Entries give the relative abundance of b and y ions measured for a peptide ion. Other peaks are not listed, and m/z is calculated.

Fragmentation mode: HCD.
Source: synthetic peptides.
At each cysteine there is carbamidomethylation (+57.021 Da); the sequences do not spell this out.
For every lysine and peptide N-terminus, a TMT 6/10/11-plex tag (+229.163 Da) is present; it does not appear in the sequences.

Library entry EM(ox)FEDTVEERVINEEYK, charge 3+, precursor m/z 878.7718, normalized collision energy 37
> 359.213 ; intensité 65.0 = b1
> 376.276 ; intensité 70.0 = y1
> 506.248 ; intensité 5.0 = b2
> 539.339 ; intensité 55.0 = y2
> 640.364 ; intensité 45.0 = y8(2+)
> 668.382 ; intensité 35.0 = y3
> 704.885 ; intensité 95.0 = y9(2+)
> 756.348 ; intensité 5.0 = b10(2+)
> 782.359 ; intensité 5.0 = b4
> 797.424 ; intensité 25.0 = y4
> 818.941 ; intensité 15.0 = y11(2+)
> 869.465 ; intensité 100.0 = y12(2+)
> 897.386 ; intensité 15.0 = b5
> 911.467 ; intensité 35.0 = y5
> 926.978 ; intensité 15.0 = y13(2+)
> 991.499 ; intensité 10.0 = y14(2+)
> 1024.551 ; intensité 30.0 = y6
> 1065.034 ; intensité 15.0 = y15(2+)
> 1097.502 ; intensité 10.0 = b7
> 1123.620 ; intensité 15.0 = y7

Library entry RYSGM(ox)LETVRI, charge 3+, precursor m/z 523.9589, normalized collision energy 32
> 193.639 ; intensité 16.7 = b1(2+)
> 420.715 ; intensité 33.3 = b5(2+)
> 477.257 ; intensité 16.7 = b6(2+)
> 488.319 ; intensité 83.3 = y4
> 541.779 ; intensité 66.7 = b7(2+)
> 592.303 ; intensité 66.7 = b8(2+)
> 592.803 ; intensité 33.3 = y10(2+)
> 617.362 ; intensité 100.0 = y5
> 641.837 ; intensité 33.3 = b9(2+)
> 730.446 ; intensité 50.0 = y6

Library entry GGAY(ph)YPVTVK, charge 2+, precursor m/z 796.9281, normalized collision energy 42
> 287.192 ; intensité 29.0 = b1
> 344.213 ; intensité 35.0 = b2
> 376.276 ; intensité 100.0 = y1
> 415.250 ; intensité 75.0 = b3
> 475.344 ; intensité 34.0 = y2
> 576.392 ; intensité 54.0 = y3
> 658.280 ; intensité 68.0 = b4
> 675.460 ; intensité 6.0 = y4
> 772.513 ; intensité 57.0 = y5
> 821.343 ; intensité 60.0 = b5
> 918.396 ; intensité 7.0 = b6
> 935.576 ; intensité 6.0 = y6
> 1017.464 ; intensité 14.0 = b7

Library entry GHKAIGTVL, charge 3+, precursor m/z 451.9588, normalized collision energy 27
> 132.102 ; intensité 15.0 = y1
> 231.170 ; intensité 10.0 = y2
> 391.258 ; intensité 4.0 = b3(2+)
> 426.776 ; intensité 20.0 = b4(2+)
> 483.318 ; intensité 20.0 = b5(2+)
> 511.829 ; intensité 22.0 = b6(2+)
> 562.353 ; intensité 100.0 = b7(2+)
> 611.887 ; intensité 39.0 = b8(2+)

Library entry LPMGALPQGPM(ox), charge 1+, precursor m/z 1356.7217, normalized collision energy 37
> 166.053 ; intensité 4.0 = y1
> 263.106 ; intensité 19.0 = y2
> 320.127 ; intensité 26.0 = y3
> 343.254 ; intensité 73.0 = b1
> 440.307 ; intensité 6.0 = b2
> 448.186 ; intensité 2.0 = y4
> 545.239 ; intensité 19.0 = y5
> 571.348 ; intensité 11.0 = b3
> 628.369 ; intensité 41.0 = b4
> 658.323 ; intensité 2.0 = y6
> 699.406 ; intensité 100.0 = b5
> 812.490 ; intensité 43.0 = b6
> 909.543 ; intensité 2.0 = b7
> 1037.602 ; intensité 5.0 = b8
> 1094.623 ; intensité 2.0 = b9

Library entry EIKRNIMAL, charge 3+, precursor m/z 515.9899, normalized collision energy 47
> 132.102 ; intensité 68.4 = y1
> 203.139 ; intensité 31.6 = y2
> 359.213 ; intensité 100.0 = b1
> 415.281 ; intensité 94.7 = b3(2+)
> 472.297 ; intensité 57.9 = b2
> 537.836 ; intensité 13.2 = y7(2+)
> 550.353 ; intensité 15.8 = b5(2+)
> 606.895 ; intensité 10.5 = b6(2+)
> 672.415 ; intensité 15.8 = b7(2+)
> 717.408 ; intensité 5.3 = y6

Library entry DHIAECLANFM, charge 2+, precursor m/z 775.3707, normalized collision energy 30
> 150.058 ; intensité 2.0 = y1
> 297.127 ; intensité 18.0 = y2
> 345.197 ; intensité 3.0 = b1
> 398.214 ; intensité 15.0 = b5(2+)
> 411.170 ; intensité 4.0 = y3
> 478.229 ; intensité 100.0 = b6(2+)
> 482.256 ; intensité 13.0 = b2
> 534.771 ; intensité 60.0 = b7(2+)
> 570.289 ; intensité 65.0 = b8(2+)
> 595.340 ; intensité 19.0 = b3
> 627.311 ; intensité 55.0 = b9(2+)
> 666.377 ; intensité 16.0 = b4
> 700.845 ; intensité 39.0 = b10(2+)
> 795.420 ; intensité 19.0 = b5
> 955.451 ; intensité 11.0 = b6
> 1068.535 ; intensité 12.0 = b7
> 1139.572 ; intensité 15.0 = b8
> 1253.615 ; intensité 7.0 = b9

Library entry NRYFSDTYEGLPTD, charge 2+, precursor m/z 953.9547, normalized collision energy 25
> 235.092 ; intensité 4.0 = y2
> 332.145 ; intensité 83.0 = y3
> 445.229 ; intensité 3.0 = y4
> 638.812 ; intensité 2.0 = b8(2+)
> 703.333 ; intensité 18.0 = b9(2+)
> 731.844 ; intensité 33.0 = b10(2+)
> 788.386 ; intensité 100.0 = b11(2+)
> 810.446 ; intensité 3.0 = b4
> 836.912 ; intensité 9.0 = b12(2+)
> 887.436 ; intensité 17.0 = b13(2+)
> 895.404 ; intensité 4.0 = y8
> 1012.505 ; intensité 12.0 = b6
> 1276.616 ; intensité 3.0 = b8
> 1405.659 ; intensité 5.0 = b9
> 1462.680 ; intensité 6.0 = b10
> 1575.764 ; intensité 32.0 = b11

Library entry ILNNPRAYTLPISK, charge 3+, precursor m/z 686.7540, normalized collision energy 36
> 337.226 ; intensité 22.0 = y4(2+)
> 343.254 ; intensité 30.0 = b1
> 376.276 ; intensité 21.0 = y1
> 393.768 ; intensité 2.0 = y5(2+)
> 456.338 ; intensité 11.0 = b2
> 463.308 ; intensité 45.0 = y2
> 469.293 ; intensité 23.0 = b6(2+)
> 504.811 ; intensité 4.0 = b7(2+)
> 570.381 ; intensité 13.0 = b3
> 576.392 ; intensité 14.0 = y3
> 586.343 ; intensité 5.0 = b8(2+)
> 636.867 ; intensité 17.0 = b9(2+)
> 639.393 ; intensité 2.0 = y9(2+)
> 673.445 ; intensité 100.0 = y4
> 684.424 ; intensité 33.0 = b4
> 687.919 ; intensité 17.0 = y10(2+)
> 693.409 ; intensité 26.0 = b10(2+)
> 741.935 ; intensité 10.0 = b11(2+)
> 744.940 ; intensité 5.0 = y11(2+)
> 781.477 ; intensité 2.0 = b5
> 786.529 ; intensité 12.0 = y5
> 798.477 ; intensité 14.0 = b12(2+)
> 801.962 ; intensité 11.0 = y12(2+)
> 841.993 ; intensité 8.0 = b13(2+)
> 858.504 ; intensité 37.0 = y13(2+)
> 887.576 ; intensité 9.0 = y6
> 937.578 ; intensité 2.0 = b6
> 1050.640 ; intensité 6.0 = y7
> 1121.677 ; intensité 8.0 = y8
> 1272.726 ; intensité 3.0 = b9
> 1385.810 ; intensité 9.0 = b10
> 1595.947 ; intensité 2.0 = b12

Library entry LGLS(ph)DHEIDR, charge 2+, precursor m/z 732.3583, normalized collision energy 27
> 175.119 ; intensité 64.0 = y1
> 290.146 ; intensité 7.0 = y2
> 343.254 ; intensité 19.0 = b1
> 400.276 ; intensité 8.0 = b2
> 403.230 ; intensité 19.0 = y3
> 513.360 ; intensité 10.0 = b3
> 531.247 ; intensité 1.0 = b7(2+)
> 532.273 ; intensité 7.0 = y4
> 587.789 ; intensité 2.0 = b8(2+)
> 645.302 ; intensité 2.0 = b9(2+)
> 669.331 ; intensité 100.0 = y5
> 680.358 ; intensité 2.0 = b4
> 784.358 ; intensité 16.0 = y6
> 795.385 ; intensité 27.0 = b5
> 932.444 ; intensité 2.0 = b6
> 951.357 ; intensité 2.0 = y7
> 1061.487 ; intensité 3.0 = b7
> 1121.462 ; intensité 3.0 = y9
> 1174.571 ; intensité 2.0 = b8
> 1289.598 ; intensité 7.0 = b9